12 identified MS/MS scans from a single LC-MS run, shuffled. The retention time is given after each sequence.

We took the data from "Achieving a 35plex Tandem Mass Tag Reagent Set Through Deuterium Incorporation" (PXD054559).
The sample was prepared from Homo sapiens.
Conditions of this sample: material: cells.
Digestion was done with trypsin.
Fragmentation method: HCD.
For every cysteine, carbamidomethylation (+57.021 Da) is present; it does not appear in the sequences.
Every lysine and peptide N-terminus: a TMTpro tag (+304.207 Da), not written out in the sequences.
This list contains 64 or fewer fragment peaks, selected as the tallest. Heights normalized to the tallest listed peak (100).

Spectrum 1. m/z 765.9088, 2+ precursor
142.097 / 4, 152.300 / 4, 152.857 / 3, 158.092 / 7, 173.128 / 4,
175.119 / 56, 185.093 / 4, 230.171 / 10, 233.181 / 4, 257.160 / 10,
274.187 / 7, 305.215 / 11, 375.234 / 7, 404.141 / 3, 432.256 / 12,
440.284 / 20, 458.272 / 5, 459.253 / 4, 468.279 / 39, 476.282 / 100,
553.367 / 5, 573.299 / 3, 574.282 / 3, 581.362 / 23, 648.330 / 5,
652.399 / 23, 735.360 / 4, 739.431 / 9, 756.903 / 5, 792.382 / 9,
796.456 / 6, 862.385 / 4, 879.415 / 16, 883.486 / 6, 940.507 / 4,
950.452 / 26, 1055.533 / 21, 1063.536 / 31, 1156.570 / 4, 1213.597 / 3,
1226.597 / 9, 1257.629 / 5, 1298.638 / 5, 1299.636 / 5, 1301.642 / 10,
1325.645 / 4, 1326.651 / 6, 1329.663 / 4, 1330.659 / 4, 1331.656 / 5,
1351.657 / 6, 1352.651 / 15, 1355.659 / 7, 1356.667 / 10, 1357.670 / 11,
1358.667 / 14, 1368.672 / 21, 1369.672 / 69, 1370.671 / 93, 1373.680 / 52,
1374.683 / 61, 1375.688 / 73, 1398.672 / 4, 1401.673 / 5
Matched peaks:
y1 175.119
y2 274.187
y3 375.234
y4 476.282
y6 648.330
y7 735.360
y8 792.382
y9 879.415
y10 950.452
y11 1063.536
b1 468.279
b2 581.362
b3 652.399
b4 739.431
b5 796.456
b6 883.486
b7 940.507
b8 1055.533
b9 1156.570
b10 1257.629
y1-NH3 158.092
y2-NH3 257.160
y4-H2O 458.272
y4-NH3 459.253
y5-H2O 573.299
y5-NH3 574.282
y9-NH3 862.385
a1 440.284
a2 553.367
prec-H2O²⁺ 756.903
tag ion 305.215
Proposed peptide: YLASGSGDTTVR (prob. 99%)
RT: 20.2 min

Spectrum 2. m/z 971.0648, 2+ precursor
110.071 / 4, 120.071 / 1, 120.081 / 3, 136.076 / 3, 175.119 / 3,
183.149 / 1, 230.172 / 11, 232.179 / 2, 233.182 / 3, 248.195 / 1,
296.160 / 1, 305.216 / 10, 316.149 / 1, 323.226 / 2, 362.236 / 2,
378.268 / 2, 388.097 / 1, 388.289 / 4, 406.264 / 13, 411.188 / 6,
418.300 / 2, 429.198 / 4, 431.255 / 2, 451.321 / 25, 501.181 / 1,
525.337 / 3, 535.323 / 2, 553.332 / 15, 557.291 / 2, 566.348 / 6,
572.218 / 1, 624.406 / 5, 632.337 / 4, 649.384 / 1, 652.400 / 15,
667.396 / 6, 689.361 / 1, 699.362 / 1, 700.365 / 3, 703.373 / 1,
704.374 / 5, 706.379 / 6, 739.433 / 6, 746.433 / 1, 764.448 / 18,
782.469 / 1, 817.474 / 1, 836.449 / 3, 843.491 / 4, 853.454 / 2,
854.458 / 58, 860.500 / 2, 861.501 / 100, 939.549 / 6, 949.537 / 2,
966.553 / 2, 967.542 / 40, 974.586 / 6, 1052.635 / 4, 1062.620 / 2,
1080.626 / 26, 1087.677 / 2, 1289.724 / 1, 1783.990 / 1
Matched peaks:
y1 451.321
y2 566.348
y3 667.396
y4 764.448
y5 861.501
y6 974.586
y7 1087.677
y9 1289.724
b1 406.264
b2 553.332
b3 652.400
b4 739.433
b5 854.458
b6 967.542
b7 1080.626
y3-H2O 649.384
y4-H2O 746.433
y5-H2O 843.491
b2-H2O 535.323
b5-H2O 836.449
b6-H2O 949.537
b7-H2O 1062.620
a1 378.268
a2 525.337
a3 624.406
a6 939.549
a7 1052.635
int PPT 296.160
int SDL 316.149
int PPTD 411.188
imm(F) 120.081
tag ion 305.216
Proposed peptide: TFVSDLLPPTDK (prob. 99%)
RT: 80.5 min

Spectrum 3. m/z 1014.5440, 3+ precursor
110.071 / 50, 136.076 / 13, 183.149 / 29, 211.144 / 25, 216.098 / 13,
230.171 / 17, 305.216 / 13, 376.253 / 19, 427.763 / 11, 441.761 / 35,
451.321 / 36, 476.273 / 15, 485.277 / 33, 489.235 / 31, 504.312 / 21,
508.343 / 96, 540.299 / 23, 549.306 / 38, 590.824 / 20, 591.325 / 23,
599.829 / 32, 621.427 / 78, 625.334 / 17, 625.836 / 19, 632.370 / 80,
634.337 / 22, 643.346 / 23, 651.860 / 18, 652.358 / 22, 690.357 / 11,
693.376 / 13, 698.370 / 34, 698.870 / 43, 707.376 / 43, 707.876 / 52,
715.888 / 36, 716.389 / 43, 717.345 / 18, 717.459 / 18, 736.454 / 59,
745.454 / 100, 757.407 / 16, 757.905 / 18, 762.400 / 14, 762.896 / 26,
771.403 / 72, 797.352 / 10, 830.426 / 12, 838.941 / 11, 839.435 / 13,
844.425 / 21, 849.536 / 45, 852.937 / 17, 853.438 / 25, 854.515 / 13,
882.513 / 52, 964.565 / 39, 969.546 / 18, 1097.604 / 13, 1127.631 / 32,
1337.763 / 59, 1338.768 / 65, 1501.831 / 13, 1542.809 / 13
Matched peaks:
y1 451.321
y2 508.343
y3 621.427
y4 736.454
y5 849.536
y6 964.565
y7 1127.631
y9 1337.763
b1 376.253
b2 504.312
b3 632.370
b4 745.454
b5 882.513
b5²⁺ 441.761
b6 969.546
b6²⁺ 485.277
b7 1097.604
b7²⁺ 549.306
b8²⁺ 599.829
b9²⁺ 643.346
b10²⁺ 707.376
b11²⁺ 771.403
b12²⁺ 852.937
b6-H2O²⁺ 476.273
b7-H2O²⁺ 540.299
b8-H2O²⁺ 590.824
b9-H2O²⁺ 634.337
b10-H2O²⁺ 698.370
b11-H2O²⁺ 762.400
b11-NH3²⁺ 762.896
b12-NH3²⁺ 844.425
a4 717.459
a5 854.515
int PL-CO 183.149
int PL 211.144
int SQ 216.098
int PLYD 489.235
int PLYDLD 717.345
imm(H) 110.071
imm(Y) 136.076
tag ion 305.216
b8-H2O²⁺ iso1 591.325
b10-H2O²⁺ iso1 698.870
b10²⁺ iso1 707.876
b12²⁺ iso1 853.438
y9 iso1 1338.768
Proposed peptide: AQQIHSQTSQQYPLYDLDLGK (prob. 99%)
RT: 64.4 min

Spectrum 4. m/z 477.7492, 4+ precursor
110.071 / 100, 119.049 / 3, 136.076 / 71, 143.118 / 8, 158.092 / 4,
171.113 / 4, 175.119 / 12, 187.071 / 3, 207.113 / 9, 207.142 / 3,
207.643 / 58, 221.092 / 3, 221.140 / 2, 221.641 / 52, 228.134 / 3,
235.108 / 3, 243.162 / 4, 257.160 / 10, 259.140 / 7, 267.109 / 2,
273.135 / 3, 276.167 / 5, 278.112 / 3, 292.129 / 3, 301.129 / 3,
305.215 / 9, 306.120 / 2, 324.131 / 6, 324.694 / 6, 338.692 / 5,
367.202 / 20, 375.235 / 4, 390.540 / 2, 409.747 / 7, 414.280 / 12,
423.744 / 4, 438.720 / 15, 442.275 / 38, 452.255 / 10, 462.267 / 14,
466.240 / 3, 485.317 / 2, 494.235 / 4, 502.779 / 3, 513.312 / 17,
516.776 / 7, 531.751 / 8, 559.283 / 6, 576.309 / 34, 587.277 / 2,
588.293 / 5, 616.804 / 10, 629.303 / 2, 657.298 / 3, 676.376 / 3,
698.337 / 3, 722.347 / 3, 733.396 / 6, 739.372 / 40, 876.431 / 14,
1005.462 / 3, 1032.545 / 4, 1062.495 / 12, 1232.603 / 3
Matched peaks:
y1 175.119
y2 276.167
y3 375.235
y4 462.267
y5 576.309
y6 739.372
y7 876.431
y7²⁺ 438.720
y9 1062.495
y9²⁺ 531.751
y10²⁺ 588.293
y11 1232.603
y11²⁺ 616.804
y12²⁺ 698.337
b1 442.275
b1²⁺ 221.641
b2 513.312
b2²⁺ 257.160
b3 676.376
b3²⁺ 338.692
b4 733.396
b4²⁺ 367.202
b5²⁺ 423.744
b6²⁺ 452.255
b7 1032.545
b7²⁺ 516.776
b8³⁺ 390.540
y1-NH3 158.092
y2-NH3 259.140
y5-NH3 559.283
y6-NH3 722.347
y8-H2O²⁺ 494.235
a1 414.280
a2 485.317
int GL-CO 143.118
int GL 171.113
int GE 187.071
int AY-CO 207.113
int YG 221.092
int GLG 228.134
int AY 235.108
int EH 267.109
int HY-CO 273.135
int YN 278.112
int AYG 292.129
int HY 301.129
int GEH-H2O 306.120
int GEH 324.131
imm(H) 110.071
imm(Y) 136.076
tag ion 305.215
Proposed peptide: HAYGLGEHYNSVTR (prob. 99%)
RT: 15.5 min

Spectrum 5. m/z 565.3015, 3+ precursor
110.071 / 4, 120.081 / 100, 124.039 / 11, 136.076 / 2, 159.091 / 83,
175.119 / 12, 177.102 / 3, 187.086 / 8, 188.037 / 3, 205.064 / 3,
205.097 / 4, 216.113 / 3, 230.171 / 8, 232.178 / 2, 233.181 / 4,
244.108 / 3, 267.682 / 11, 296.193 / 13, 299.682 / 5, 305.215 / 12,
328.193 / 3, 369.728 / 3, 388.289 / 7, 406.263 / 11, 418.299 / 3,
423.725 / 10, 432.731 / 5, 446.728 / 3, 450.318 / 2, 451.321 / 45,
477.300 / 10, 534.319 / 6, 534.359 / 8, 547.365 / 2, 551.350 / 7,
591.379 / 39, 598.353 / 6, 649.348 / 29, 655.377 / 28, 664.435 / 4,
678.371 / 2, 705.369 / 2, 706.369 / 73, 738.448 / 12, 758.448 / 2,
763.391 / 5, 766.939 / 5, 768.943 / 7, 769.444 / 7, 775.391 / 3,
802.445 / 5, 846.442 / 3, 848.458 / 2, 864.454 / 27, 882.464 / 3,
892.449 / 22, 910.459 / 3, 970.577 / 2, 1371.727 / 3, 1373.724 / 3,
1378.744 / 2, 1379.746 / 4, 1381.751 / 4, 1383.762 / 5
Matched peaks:
y1 451.321
y2 598.353
y2²⁺ 299.682
y3 655.377
y3²⁺ 328.193
y4 802.445
b1 406.263
b2 477.300
b3 534.319
b4 649.348
b5 706.369
b6 892.449
y2-CH4SO 534.359
y2-CH4SO²⁺ 267.682
y3-CH4SO 591.379
y3-CH4SO²⁺ 296.193
y4-CH4SO 738.448
a5 678.371
a6 864.454
int FG-CO 177.102
int GM(ox) 205.064
int FG 205.097
int GW-CO 216.113
int GW 244.108
imm(F) 120.081
imm(W) 159.091
tag ion 305.215
Proposed peptide: TAGDGWFGM(ox)K (prob. 99%)
RT: 48.6 min

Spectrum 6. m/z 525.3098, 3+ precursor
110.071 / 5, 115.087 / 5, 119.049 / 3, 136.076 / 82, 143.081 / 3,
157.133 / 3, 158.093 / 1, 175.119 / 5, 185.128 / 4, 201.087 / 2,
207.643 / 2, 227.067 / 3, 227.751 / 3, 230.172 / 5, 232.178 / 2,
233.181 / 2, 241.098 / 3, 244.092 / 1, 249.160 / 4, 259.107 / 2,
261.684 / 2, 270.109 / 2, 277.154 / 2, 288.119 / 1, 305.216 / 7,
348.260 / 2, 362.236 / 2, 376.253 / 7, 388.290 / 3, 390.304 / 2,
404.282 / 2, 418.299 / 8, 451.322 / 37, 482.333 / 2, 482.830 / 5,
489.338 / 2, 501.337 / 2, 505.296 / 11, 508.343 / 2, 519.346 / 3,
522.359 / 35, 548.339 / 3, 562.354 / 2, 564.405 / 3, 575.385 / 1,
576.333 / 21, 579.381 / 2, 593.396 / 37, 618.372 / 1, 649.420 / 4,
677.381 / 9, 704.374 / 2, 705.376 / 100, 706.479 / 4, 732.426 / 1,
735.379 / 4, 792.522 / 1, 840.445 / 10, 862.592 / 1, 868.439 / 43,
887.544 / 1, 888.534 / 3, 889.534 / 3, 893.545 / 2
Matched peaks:
y1 451.322
y2 522.359
y2²⁺ 261.684
y3 593.396
y4 706.479
b1 376.253
b2 505.296
b3 576.333
b4 705.376
b5 868.439
y3-H2O 575.385
a1 348.260
a3 548.339
a4 677.381
a5 840.445
int AA-CO 115.087
int AA 143.081
int IA-CO 157.133
int IA 185.128
int EA 201.087
int YI-CO 249.160
int YI 277.154
imm(Y) 136.076
tag ion 305.216
Proposed peptide: AEAEYIAAK (prob. 99%)
RT: 35.6 min

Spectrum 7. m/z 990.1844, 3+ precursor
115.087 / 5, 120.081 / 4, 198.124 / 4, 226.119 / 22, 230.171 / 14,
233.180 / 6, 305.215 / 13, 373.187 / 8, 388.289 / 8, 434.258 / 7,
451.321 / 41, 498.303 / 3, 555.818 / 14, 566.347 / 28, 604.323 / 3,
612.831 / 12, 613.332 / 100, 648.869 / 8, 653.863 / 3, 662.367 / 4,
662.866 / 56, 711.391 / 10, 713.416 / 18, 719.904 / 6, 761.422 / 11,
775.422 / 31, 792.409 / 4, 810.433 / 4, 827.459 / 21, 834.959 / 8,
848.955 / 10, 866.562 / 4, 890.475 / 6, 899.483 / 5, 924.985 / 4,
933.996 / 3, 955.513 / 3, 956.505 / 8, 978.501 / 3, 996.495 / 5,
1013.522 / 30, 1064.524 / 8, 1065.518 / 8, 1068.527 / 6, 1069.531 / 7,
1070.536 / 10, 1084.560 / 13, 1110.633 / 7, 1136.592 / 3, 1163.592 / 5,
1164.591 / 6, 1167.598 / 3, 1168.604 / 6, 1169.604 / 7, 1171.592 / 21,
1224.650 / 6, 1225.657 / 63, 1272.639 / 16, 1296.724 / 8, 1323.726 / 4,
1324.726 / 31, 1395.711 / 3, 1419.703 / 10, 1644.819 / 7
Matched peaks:
y1 451.321
y2 566.347
y3 713.416
y4 827.459
y5 956.505
y6 1013.522
y7 1084.560
y8 1171.592
y9 1272.639
y10 1419.703
y12 1644.819
b1 434.258
b2 866.562
b3²⁺ 498.303
b4 1110.633
b4²⁺ 555.818
b5 1225.657
b5²⁺ 613.332
b6 1324.726
b6²⁺ 662.866
b7²⁺ 711.391
b8²⁺ 775.422
b9²⁺ 848.955
b10²⁺ 899.483
y4-NH3 810.433
y6-NH3 996.495
b5-H2O²⁺ 604.323
b6-H2O²⁺ 653.863
b10-H2O²⁺ 890.475
b11-H2O²⁺ 933.996
a6 1296.724
int PQ-CO 198.124
int PQ 226.119
int PQF 373.187
int KEDD 792.409
imm(F) 120.081
tag ion 305.215
Proposed peptide: EKEDDVPQFTSAGENFDK (prob. 99%)
RT: 52.7 min

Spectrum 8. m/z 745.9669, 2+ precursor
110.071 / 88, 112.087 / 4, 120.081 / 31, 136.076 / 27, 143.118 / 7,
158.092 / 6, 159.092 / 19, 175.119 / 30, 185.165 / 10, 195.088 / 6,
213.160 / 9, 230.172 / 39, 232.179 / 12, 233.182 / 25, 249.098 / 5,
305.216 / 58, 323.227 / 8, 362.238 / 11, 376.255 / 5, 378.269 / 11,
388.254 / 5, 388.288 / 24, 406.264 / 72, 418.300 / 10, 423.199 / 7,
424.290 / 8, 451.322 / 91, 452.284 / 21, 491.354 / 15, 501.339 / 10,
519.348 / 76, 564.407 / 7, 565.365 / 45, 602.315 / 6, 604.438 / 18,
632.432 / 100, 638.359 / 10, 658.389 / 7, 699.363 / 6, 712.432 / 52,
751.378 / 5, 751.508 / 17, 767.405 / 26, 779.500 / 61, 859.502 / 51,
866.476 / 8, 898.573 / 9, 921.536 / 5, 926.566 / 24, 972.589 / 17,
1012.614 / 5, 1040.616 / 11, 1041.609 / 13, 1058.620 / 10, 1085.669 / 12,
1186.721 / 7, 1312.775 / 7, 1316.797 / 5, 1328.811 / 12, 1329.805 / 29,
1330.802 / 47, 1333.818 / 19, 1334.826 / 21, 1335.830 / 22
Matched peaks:
y1 451.322
y2 565.365
y3 712.432
y4 859.502
y5 972.589
y6 1085.669
b1 406.264
b2 519.348
b3 632.432
b4 779.500
b5 926.566
b6 1040.616
b2-H2O 501.339
a1 378.269
a2 491.354
a3 604.438
a4 751.508
a5 898.573
a6 1012.614
imm(F) 120.081
tag ion 305.216
Proposed peptide: TLLFFNK (prob. 99%)
RT: 81.3 min

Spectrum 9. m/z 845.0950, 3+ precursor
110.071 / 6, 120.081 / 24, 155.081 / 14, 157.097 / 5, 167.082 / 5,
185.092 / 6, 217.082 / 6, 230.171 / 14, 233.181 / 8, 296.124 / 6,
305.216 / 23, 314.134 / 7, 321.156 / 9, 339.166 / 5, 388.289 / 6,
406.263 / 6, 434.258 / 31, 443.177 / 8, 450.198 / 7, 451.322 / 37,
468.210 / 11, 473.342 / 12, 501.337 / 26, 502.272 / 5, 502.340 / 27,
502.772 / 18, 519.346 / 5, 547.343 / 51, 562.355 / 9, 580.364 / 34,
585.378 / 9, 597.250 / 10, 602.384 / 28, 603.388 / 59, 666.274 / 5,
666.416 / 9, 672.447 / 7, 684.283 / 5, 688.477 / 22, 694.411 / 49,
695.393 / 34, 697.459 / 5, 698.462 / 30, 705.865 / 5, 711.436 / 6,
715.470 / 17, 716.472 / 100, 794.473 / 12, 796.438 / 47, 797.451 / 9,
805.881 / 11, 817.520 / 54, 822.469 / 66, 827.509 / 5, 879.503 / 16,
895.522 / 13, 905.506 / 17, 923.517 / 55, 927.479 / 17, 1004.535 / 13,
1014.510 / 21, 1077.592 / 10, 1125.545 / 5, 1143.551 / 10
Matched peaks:
y1 451.322
y2 580.364
y3 695.393
y4 796.438
y5 927.479
y6 1014.510
y7 1143.551
y12²⁺ 805.881
b1 434.258
b2 547.343
b3 694.411
b4 822.469
b5 923.517
b7 1077.592
y2-H2O 562.355
y7-H2O 1125.545
b5-H2O 905.506
a1 406.263
a2 519.346
a3 666.416
a4 794.473
a5 895.522
int PG 155.081
int PS-CO 157.097
int PS-H2O 167.082
int PS 185.092
int SE 217.082
int PSE-H2O 296.124
int PSE 314.134
int PGPS 339.166
int PSEE 443.177
int PGPSE 468.210
int PGPSEE 597.250
imm(F) 120.081
tag ion 305.216
Proposed peptide: ELFQTPGPSEESMTDEK (prob. 99%)
RT: 58.5 min

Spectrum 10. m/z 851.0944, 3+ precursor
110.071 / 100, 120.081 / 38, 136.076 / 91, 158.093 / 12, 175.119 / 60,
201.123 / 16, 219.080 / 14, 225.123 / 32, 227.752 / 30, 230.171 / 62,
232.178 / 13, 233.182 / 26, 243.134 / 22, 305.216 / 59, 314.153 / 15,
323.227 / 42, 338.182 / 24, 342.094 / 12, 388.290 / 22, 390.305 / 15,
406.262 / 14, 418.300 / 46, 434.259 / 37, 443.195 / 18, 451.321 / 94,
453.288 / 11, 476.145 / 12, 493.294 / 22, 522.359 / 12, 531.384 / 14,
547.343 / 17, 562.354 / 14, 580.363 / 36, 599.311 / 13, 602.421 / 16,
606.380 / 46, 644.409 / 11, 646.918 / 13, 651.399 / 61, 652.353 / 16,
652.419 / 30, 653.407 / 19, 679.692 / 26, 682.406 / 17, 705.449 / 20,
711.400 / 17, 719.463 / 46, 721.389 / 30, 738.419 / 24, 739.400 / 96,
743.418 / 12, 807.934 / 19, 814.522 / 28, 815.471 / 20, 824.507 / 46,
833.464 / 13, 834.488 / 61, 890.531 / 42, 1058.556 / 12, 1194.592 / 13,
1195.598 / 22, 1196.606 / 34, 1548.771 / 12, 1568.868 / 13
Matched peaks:
y1 451.321
y2 580.363
y3 651.399
b1 406.262
b2 493.294
b3 606.380
b4 719.463
b5 834.488
b8 1194.592
y2-H2O 562.354
int DMND 476.145
imm(Y) 136.076
tag ion 305.216
Proposed peptide: TSLIDMNDIEDDAYAEK (prob. 99%)
RT: 76.3 min

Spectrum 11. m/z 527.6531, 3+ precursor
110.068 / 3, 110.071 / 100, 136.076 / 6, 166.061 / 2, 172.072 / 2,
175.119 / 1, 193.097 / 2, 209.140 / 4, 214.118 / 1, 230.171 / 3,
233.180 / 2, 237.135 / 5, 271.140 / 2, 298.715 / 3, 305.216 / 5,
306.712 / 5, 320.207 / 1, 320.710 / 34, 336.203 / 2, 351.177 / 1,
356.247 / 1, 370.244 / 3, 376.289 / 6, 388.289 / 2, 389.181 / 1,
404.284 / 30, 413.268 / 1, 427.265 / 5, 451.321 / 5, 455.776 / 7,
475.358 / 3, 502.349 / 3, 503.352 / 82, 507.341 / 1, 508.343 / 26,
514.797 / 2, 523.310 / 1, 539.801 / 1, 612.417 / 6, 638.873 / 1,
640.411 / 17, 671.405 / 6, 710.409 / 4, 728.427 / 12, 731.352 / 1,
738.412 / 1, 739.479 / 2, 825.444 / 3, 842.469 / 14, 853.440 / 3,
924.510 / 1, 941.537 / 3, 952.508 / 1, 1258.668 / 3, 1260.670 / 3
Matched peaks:
y1 451.321
y2 508.343
y3 671.405
y3²⁺ 336.203
y4 728.427
y5 842.469
y6 941.537
y7²⁺ 539.801
b1 404.284
b2 503.352
b3 640.411
b3²⁺ 320.710
b4 739.479
b4²⁺ 370.244
b5²⁺ 427.265
b6²⁺ 455.776
y5-NH3 825.444
y6-NH3 924.510
a1 376.289
a2 475.358
a3 612.417
int NG 172.072
int VH-CO 209.140
int VN 214.118
int VH 237.135
int VNG 271.140
int HVN 351.177
imm(H) 110.071
imm(Y) 136.076
tag ion 305.216
Proposed peptide: VVHVNGYGK (prob. 99%)
RT: 25.6 min

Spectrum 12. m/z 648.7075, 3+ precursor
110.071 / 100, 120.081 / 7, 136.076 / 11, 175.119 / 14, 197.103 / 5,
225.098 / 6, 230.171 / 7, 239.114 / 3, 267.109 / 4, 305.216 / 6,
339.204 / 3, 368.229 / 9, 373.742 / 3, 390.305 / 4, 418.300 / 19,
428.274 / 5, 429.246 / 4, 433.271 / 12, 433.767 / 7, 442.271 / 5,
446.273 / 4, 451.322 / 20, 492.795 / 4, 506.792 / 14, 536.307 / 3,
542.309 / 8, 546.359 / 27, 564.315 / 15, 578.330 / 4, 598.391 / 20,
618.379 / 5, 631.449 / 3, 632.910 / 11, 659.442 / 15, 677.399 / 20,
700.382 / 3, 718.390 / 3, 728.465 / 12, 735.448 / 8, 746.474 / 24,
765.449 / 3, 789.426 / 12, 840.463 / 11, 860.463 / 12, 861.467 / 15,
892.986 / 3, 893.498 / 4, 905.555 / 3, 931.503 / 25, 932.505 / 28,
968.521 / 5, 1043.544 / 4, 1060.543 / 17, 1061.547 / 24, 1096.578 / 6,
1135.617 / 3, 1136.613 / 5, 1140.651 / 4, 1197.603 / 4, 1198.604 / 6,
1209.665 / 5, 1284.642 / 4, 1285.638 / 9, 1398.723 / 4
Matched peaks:
y1 451.322
y2 598.391
y3 735.448
y3²⁺ 368.229
y5 905.555
b1 433.271
b2 564.315
b3 677.399
b4 840.463
b5 968.521
b7 1096.578
b8 1209.665
imm(H) 110.071
imm(F) 120.081
imm(Y) 136.076
tag ion 305.216
Proposed peptide: QMLYQAGLHFK (prob. 99%)
RT: 61.8 min